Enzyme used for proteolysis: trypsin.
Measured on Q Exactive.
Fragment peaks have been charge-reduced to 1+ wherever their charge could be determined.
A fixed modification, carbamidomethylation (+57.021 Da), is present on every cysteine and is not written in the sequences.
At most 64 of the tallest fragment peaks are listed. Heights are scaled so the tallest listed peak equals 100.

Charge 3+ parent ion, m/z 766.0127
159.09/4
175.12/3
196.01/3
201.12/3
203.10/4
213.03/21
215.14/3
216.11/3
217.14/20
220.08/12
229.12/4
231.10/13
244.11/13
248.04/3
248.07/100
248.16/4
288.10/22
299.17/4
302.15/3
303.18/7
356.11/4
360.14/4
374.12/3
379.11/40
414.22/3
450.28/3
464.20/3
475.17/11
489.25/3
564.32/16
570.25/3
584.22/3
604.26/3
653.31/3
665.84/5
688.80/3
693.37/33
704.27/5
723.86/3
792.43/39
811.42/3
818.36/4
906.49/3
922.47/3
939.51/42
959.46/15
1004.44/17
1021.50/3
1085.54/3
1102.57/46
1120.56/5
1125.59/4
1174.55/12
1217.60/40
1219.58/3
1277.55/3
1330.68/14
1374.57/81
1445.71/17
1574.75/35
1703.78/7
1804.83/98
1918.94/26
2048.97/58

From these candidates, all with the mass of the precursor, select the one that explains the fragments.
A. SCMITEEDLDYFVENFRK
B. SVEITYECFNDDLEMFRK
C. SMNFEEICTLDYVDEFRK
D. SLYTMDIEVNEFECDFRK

A, that is, SCMITEEDLDYFVENFRK.

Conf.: 99%
What each peak is: y(3) = 450.28; y(4) = 564.32; y(5) = 693.37; y(6) = 792.43; y(7) = 939.51; y(8) = 1102.57; y(9) = 1217.60; y(10) = 1330.68; y(10)^2+ = 665.84; y(11) = 1445.71; y(12) = 1574.75; y(13) = 1703.78; y(14) = 1804.83; y(15)^2+ = 959.46; y(16) = 2048.97; b(2) = 248.07; b(3) = 379.11; y(7)-17 = 922.47; y(8)-17 = 1085.54; b(6)-18 = 704.27; a(2) = 220.08; internal-DL-28 = 201.12; internal-TE-28 = 203.10; internal-IT = 215.14; internal-DL = 229.12; internal-TE = 231.10; internal-EED-18 = 356.11; internal-TEE = 360.14; internal-EED = 374.12; internal-TEED = 475.17